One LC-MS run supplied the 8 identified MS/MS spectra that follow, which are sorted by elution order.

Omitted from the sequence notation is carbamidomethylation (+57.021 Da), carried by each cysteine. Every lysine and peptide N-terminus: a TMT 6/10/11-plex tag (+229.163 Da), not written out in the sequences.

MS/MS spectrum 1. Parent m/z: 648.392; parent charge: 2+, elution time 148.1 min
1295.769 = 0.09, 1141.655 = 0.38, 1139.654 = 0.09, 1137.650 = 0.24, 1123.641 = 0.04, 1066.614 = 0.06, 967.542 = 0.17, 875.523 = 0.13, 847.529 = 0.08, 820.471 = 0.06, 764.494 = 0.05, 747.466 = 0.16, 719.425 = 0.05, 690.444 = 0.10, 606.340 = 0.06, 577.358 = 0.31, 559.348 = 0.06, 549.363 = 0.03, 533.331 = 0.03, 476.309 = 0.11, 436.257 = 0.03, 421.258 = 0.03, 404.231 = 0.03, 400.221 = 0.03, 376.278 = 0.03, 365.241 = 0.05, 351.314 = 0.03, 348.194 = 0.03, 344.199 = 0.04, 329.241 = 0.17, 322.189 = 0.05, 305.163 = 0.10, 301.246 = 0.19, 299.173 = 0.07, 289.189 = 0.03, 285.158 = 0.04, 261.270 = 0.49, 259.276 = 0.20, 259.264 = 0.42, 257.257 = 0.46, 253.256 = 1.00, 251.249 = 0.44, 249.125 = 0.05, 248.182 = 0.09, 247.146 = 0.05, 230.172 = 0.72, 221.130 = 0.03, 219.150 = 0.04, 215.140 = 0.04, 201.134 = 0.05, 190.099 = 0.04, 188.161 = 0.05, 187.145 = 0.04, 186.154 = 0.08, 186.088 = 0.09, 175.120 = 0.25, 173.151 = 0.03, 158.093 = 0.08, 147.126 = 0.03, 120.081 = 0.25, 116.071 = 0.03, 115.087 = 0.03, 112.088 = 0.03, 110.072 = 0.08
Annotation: y1 +R = 175.12, y2 +F = 322.19, y3 +V = 421.26, y5 +GQ = 606.34, y6 +I = 719.43, y7 +T = 820.47, y8 +F = 967.54, b1 +V = 329.24, b2 +F = 476.31, b3 +T = 577.36, b4 +I = 690.44, b5 +G = 747.47, b6 +Q = 875.52, y1-NH3 = 158.09, y2-NH3 = 305.16, y3-NH3 = 404.23, b3-H2O = 559.35, a1 = 301.25, a3 = 549.36, a6 = 847.53, precursor = 1295.77, internal-GQV = 285.16, internal-IGQ = 299.17, internal-TIGQ = 400.22, imm(R-NH3) = 112.09, imm(F) = 120.08, whole tag = 230.17
Peptide matches:
  VFTIGQVFR (confidence 99%)

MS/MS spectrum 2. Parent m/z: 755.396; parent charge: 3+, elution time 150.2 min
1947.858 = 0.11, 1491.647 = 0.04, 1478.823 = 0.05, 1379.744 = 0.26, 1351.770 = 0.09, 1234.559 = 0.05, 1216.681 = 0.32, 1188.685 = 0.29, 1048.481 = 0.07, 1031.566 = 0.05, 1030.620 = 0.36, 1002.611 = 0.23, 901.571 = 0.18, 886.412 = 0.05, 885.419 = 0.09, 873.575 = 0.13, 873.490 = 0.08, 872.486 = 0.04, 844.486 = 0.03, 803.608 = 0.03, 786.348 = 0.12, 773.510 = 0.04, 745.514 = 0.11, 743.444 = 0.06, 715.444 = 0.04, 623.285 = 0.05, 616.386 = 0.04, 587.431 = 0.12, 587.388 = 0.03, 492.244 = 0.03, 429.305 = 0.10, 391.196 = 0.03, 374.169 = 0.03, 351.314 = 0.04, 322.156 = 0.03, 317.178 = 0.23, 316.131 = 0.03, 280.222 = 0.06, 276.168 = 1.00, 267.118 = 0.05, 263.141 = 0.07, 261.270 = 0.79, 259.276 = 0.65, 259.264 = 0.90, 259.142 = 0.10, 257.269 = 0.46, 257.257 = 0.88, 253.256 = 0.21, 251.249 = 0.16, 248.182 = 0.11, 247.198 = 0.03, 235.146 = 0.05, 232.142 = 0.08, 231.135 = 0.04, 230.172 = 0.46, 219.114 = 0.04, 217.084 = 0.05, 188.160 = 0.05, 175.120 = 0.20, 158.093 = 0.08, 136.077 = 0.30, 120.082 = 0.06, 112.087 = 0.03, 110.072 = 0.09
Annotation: y1 +R = 175.12, y2 +T = 276.17, y3 +D = 391.20, y4 +T = 492.24, y5 +M = 623.29, y6 +Y = 786.35, y7 +V = 885.42, y8 +Y = 1048.48, y9 +W = 1234.56, b1 +K = 587.43, b2 +W = 773.51, b3 +Q = 901.57, b4 +E = 1030.62, b5 +W = 1216.68, b6 +Y = 1379.74, b7 +V = 1478.82, y1-NH3 = 158.09, y2-NH3 = 259.14, y3-NH3 = 374.17, a2 = 745.51, a3 = 873.58, a6 = 1351.77, imm(R-NH3) = 112.09, imm(Y) = 136.08, whole tag = 230.17
Peptide matches:
  KWQEWYVYMTDTR (confidence 99%)

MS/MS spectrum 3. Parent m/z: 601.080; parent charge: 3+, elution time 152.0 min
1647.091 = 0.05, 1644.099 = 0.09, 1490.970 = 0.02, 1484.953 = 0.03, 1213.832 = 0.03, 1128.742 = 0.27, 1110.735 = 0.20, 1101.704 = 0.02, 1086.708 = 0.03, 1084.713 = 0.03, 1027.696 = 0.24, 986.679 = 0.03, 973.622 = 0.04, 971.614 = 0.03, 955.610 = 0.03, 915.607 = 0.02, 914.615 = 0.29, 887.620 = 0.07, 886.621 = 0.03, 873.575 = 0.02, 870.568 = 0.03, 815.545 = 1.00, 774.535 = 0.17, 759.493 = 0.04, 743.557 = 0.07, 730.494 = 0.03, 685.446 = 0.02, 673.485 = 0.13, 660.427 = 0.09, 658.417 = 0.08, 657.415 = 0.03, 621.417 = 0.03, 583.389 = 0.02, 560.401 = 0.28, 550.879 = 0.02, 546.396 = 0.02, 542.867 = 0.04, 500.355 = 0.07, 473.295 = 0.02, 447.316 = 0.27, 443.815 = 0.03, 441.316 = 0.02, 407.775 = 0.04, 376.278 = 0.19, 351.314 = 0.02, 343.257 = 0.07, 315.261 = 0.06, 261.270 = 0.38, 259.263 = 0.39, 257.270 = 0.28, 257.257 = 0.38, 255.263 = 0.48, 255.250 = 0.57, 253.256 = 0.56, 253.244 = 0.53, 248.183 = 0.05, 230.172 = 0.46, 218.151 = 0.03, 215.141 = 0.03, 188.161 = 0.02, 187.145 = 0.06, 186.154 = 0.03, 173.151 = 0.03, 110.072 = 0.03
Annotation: y1 +K = 376.28, y2 +A = 447.32, y3 +L = 560.40, y4 +I = 673.49, y5 +T = 774.54, y6 +I = 887.62, y7 +V = 986.68, y8 +D = 1101.70, b1 +I = 343.26, b3 +KD = 815.55, b4 +V = 914.62, b5 +I = 1027.70, b6 +T = 1128.74, b7^2 +I = 621.42, b6-H2O = 1110.74, a1 = 315.26, a4 = 886.62, internal-KDVI = 685.45, whole tag = 230.17
Peptide matches:
  IKDVITILAK (confidence 99%)

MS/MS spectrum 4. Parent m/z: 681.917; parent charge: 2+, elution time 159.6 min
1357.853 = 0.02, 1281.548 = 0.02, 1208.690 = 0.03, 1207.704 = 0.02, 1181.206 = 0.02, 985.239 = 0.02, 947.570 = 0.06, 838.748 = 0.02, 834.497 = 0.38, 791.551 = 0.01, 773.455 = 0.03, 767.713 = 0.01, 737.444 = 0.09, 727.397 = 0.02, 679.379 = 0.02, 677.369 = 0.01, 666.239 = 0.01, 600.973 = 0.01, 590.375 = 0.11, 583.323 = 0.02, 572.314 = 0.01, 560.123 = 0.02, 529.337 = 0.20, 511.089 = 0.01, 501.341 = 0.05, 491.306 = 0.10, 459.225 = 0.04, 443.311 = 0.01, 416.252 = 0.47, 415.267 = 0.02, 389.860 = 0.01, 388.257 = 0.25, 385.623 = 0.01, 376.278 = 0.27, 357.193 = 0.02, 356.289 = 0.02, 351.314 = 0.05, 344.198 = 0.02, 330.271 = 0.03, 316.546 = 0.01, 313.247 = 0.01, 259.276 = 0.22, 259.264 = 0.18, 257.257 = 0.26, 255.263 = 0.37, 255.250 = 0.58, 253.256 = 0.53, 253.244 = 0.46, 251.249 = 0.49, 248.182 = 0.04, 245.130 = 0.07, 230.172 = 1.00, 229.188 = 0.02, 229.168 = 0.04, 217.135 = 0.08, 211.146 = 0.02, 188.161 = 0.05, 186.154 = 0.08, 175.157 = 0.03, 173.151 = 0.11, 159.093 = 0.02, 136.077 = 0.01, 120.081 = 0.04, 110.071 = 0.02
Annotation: y1 +K = 376.28, y2 +D = 491.31, y3 +V = 590.38, y4 +F = 737.44, y5 +P = 834.50, b1 +W = 416.25, b2 +L = 529.34, b4 +PF = 773.46, a1 = 388.26, a2 = 501.34, internal-PFV = 344.20, internal-PFVD = 459.23, imm(F) = 120.08, imm(W) = 159.09, whole tag = 230.17
Peptide matches:
  WLPFVDK (confidence 99%)

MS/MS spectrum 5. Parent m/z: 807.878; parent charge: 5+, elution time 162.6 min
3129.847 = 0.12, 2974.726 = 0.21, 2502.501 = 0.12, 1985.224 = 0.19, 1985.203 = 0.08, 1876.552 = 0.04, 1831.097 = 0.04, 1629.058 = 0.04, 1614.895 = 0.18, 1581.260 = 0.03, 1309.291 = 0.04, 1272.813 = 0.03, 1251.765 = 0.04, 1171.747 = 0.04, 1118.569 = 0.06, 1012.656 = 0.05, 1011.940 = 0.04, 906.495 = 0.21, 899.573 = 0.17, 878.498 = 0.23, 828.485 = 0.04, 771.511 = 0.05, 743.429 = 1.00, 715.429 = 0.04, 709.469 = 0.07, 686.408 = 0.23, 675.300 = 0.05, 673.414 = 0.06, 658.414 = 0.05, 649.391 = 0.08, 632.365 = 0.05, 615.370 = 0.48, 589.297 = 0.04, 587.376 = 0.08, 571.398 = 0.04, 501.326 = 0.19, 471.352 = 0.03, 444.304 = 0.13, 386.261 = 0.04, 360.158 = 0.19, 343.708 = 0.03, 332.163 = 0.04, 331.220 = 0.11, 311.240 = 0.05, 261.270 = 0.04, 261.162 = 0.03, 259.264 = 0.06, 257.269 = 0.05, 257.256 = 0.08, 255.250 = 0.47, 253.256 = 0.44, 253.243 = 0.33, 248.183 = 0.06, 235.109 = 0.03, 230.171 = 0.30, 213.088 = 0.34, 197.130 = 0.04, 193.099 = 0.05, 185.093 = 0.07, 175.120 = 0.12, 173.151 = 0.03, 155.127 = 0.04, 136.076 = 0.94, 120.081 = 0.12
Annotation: y1 +R = 175.12, y8^2 = 709.47, y13 = 1985.22, y14^2 +K = 1171.75, y21 = 3129.85, b1 +T = 331.22, b2 +I = 444.30, b3 +G = 501.33, b4 +N = 615.37, b5 +A = 686.41, b6 +G = 743.43, b7 +Y = 906.50, b9 +PD = 1118.57, a4 = 587.38, a5 = 658.41, a6 = 715.43, a7 = 878.50, internal-PD-CO = 185.09, internal-PD = 213.09, internal-FI = 261.16, internal-PDF = 360.16, internal-IK = 471.35, internal-SDIK = 673.41, internal-PDFISD = 675.30, imm(F) = 120.08, imm(Y) = 136.08, whole tag = 230.17
Peptide matches:
  TIGNAGYPDFISDIKPILEDKSKSQIIR (confidence 90%)

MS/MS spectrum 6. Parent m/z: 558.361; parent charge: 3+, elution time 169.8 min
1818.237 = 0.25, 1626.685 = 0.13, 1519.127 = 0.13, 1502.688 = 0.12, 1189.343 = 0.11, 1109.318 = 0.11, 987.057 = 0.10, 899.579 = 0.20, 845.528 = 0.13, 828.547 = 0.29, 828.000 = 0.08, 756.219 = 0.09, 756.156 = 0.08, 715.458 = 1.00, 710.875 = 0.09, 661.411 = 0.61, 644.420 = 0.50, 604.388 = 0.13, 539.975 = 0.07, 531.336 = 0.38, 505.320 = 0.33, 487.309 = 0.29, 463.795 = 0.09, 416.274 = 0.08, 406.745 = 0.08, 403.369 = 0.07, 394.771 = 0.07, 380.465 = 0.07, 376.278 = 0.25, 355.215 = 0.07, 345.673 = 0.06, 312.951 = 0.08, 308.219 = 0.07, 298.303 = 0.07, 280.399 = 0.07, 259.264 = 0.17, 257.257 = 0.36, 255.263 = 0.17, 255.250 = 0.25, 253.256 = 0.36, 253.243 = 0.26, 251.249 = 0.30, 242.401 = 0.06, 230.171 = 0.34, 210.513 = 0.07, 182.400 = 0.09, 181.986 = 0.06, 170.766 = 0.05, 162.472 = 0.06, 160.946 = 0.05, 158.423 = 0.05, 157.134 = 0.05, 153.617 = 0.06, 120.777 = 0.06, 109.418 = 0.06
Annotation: y1 +K = 376.28, y2 +E = 505.32, y3 +V = 604.39, y4 +G = 661.41, y6 +AL = 845.53, b3 +LST = 531.34, b4 +I = 644.42, b5 +A = 715.46, b6 +L = 828.55, b7 +A = 899.58, y2-H2O = 487.31, whole tag = 230.17
Peptide matches:
  LSTIALALGVEK (confidence 99%)

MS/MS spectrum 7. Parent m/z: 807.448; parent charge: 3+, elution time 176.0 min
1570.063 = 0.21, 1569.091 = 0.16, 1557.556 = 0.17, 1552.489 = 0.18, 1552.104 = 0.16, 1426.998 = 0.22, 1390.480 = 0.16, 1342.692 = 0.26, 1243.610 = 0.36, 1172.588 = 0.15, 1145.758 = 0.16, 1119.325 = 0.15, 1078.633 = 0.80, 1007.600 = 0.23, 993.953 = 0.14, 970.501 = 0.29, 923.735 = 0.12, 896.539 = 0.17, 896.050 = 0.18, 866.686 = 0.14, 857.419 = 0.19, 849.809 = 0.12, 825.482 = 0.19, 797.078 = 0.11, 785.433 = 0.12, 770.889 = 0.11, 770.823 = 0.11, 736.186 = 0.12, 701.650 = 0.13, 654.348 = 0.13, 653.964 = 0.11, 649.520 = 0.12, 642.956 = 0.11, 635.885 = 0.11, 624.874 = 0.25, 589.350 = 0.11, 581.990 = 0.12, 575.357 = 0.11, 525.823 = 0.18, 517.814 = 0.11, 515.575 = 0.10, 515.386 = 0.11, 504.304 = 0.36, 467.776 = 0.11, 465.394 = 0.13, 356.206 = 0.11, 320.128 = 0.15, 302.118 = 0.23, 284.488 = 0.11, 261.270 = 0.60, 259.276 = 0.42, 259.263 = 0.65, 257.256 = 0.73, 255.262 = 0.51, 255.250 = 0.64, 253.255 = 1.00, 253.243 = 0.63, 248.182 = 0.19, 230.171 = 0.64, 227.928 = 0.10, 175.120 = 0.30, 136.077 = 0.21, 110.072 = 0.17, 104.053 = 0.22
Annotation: y1 +R = 175.12, y7 = 857.42, y8 +L = 970.50, y10 +AM = 1172.59, y11 +A = 1243.61, y12 +V = 1342.69, b5 = 1007.60, b5^2 = 504.30, b6 +A = 1078.63, b7^2 +V = 589.35, b8^2 +A = 624.87, internal-MST-H2O = 302.12, internal-MST = 320.13, imm(M) = 104.05, imm(Y) = 136.08, whole tag = 230.17
Peptide matches:
  KMSTTAVAAMLSTMLYSR (confidence 90%)

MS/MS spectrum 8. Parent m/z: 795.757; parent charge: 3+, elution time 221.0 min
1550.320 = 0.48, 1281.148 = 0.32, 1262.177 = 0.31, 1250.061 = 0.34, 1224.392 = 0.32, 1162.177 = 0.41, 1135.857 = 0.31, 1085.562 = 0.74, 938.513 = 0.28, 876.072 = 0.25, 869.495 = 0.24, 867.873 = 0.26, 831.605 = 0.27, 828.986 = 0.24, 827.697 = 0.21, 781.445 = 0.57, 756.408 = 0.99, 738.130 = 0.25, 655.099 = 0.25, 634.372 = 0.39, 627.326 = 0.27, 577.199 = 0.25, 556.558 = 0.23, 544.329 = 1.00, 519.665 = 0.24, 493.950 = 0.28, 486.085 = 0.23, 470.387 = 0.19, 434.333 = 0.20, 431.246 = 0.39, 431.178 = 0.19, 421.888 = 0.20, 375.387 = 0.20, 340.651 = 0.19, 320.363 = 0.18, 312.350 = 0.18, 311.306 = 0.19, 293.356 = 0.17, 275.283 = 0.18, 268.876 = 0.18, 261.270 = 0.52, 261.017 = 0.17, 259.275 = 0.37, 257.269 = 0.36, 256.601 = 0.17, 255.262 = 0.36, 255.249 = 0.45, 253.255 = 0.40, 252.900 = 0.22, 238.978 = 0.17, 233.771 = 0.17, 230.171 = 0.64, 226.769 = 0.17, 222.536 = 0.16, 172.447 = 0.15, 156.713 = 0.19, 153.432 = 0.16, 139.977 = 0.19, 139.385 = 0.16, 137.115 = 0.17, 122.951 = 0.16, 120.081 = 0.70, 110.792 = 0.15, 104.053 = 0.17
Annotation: y5 = 634.37, y6 +F = 781.45, b2 +SN = 431.25, b3 +L = 544.33, b5 +PD = 756.41, b6 +L = 869.50, b8 +SE = 1085.56, b7-H2O = 938.51, imm(M) = 104.05, imm(F) = 120.08, whole tag = 230.17
Peptide matches:
  SNLPDLSEMFAGLFGGGSK (confidence 90%)

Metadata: The sample originates from Mytilus galloprovincialis. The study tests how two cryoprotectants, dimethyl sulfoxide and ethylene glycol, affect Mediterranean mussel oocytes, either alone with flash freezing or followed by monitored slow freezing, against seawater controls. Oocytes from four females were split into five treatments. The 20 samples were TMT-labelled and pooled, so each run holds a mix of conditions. For digestion, trypsin was used. Recorded on LTQ Orbitrap Elite.